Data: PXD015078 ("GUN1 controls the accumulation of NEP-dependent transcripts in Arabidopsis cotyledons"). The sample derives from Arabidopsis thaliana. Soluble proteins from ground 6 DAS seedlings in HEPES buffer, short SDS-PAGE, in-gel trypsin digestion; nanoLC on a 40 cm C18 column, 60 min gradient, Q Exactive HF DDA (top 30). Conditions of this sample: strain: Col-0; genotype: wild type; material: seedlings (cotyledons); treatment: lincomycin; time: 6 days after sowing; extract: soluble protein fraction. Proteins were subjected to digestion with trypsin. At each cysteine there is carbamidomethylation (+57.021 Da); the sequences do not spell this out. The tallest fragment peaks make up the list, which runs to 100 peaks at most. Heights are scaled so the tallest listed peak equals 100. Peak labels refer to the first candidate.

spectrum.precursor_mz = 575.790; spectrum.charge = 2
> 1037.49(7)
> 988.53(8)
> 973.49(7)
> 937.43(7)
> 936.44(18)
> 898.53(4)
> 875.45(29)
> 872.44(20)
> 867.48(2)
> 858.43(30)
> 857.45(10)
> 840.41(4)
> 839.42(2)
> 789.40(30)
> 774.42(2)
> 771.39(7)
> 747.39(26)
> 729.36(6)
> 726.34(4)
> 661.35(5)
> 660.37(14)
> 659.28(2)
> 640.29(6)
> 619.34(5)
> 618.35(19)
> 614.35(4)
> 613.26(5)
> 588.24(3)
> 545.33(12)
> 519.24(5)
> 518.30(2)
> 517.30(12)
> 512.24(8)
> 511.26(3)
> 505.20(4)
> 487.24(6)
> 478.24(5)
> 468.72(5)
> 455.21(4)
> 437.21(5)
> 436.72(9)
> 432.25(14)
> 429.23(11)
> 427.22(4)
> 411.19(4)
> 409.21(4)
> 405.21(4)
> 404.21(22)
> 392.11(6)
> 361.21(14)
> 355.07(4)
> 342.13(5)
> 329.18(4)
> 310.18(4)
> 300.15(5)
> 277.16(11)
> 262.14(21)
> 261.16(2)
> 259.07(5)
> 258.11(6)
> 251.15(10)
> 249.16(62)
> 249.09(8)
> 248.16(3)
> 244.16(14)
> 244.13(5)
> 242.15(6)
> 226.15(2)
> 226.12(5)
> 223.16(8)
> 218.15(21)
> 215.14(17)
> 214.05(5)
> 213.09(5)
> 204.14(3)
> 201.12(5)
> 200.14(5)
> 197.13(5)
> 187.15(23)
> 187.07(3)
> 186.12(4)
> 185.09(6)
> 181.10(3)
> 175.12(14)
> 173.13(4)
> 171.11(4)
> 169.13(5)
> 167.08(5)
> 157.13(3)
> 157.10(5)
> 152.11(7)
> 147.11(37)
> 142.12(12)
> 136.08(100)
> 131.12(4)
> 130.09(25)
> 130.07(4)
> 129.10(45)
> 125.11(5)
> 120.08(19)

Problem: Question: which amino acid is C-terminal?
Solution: Residue: lysine (K).

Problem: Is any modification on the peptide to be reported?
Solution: Yes, namely oxidation on M3.

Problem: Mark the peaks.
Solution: 129.10 is y(1)-H2O, 130.09 is y(1)-NH3, 147.11 is y(1), 187.15 is a(2), 197.13 is b(2)-H2O, 215.14 is b(2), 244.13 is y(2)-H2O, 262.14 is y(2), 300.15 is int(DLA), 361.21 is y(3), 427.22 is b(4)-CH4SO, 432.25 is y(4), 436.72 is y(8)-CH4SO^2, 468.72 is y(8)^2, 505.20 is int(M(ox)EDL), 519.24 is y(9)^2, 545.33 is y(5), 588.24 is b(5)-H2O, 660.37 is y(6), 771.39 is y(7)-H2O, 789.40 is y(7), 872.44 is y(8)-CH4SO, 936.44 is y(8), 973.49 is y(9)-CH4SO, 1037.49 is y(9)

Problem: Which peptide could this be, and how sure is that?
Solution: LTM(ox)EDLAVDK
Assignment confidence: 99%

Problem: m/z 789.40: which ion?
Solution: For m/z 789.40, the assignment is y(7): the last 7 residues (EDLAVDK), charge 1+.

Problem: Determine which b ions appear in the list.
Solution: b2.